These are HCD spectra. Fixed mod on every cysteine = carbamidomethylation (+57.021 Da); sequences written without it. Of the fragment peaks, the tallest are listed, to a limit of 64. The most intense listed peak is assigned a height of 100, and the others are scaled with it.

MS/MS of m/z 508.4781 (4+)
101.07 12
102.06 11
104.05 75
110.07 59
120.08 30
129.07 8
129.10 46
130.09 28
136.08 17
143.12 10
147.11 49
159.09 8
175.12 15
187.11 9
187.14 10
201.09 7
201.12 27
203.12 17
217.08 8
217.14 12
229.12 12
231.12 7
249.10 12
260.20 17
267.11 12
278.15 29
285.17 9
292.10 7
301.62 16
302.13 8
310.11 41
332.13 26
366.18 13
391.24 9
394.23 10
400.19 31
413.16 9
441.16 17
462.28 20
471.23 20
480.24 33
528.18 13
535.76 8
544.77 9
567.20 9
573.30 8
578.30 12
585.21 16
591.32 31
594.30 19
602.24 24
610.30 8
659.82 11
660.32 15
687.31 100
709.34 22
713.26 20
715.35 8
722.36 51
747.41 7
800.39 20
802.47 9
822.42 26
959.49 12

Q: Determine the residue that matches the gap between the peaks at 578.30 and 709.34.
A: The gap is 131.04, which matches methionine (M), residue mass 131.04.

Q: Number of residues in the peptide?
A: 18 amino acid residues.

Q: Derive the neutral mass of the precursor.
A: Neutral mass: 2029.883 Da; formula: (m/z − 1.00728) × 4.

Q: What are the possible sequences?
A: DGHMSGQMVEHLMNSVMK
Certainty: 99%

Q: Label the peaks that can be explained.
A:
immonium M 104.05
immonium H 110.07
y1 147.11
y1-H2O 129.10
b3 310.11
y8++ 480.24
y2 278.15
y1-NH3 130.09
int(VE-CO) 201.12
y7 822.42
y6 709.34
b7 713.26
y10++ 594.30
b4 441.16
int(MV-CO) 203.12
b6 585.21
y11++ M+1 660.32
int(VEH) 366.18
b5 528.18
int(VE) 229.12
y5 578.30
int(EH) 267.11
y8 959.49
immonium Q 101.07
int(EH-H2O) 249.10
y11++ 659.82
immonium E 102.06
int(SV) 187.11
y9++ 544.77
b6-H2O 567.20
a4 413.16
y9-H2O++ 535.76
int(MV) 231.12
b3-H2O 292.10

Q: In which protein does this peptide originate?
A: A-kinase anchor protein 3 (AKAP3, O75969), residues 662 to 679.

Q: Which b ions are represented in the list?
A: b3, b4, b5, b6 and b7.